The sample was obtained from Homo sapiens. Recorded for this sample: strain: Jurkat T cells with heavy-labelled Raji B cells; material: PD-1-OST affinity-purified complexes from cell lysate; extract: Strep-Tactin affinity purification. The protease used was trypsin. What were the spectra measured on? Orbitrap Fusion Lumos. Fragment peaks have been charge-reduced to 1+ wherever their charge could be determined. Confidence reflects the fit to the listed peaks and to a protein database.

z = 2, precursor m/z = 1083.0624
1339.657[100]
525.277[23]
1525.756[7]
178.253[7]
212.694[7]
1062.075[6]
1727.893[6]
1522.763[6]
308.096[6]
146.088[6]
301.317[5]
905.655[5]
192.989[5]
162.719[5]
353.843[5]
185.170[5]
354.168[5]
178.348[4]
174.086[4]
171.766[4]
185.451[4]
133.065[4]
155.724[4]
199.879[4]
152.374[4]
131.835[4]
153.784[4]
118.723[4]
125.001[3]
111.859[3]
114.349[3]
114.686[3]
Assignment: TVGTPIASVPGSTNTGTVPGSEK[Label:13C(6)15N(2)] - weak, 60%
Observed mass: 2164.110 Da
Explained peaks:
- 525.277: y5+
- 1339.657: y14+
- 1525.756: y16+ +SV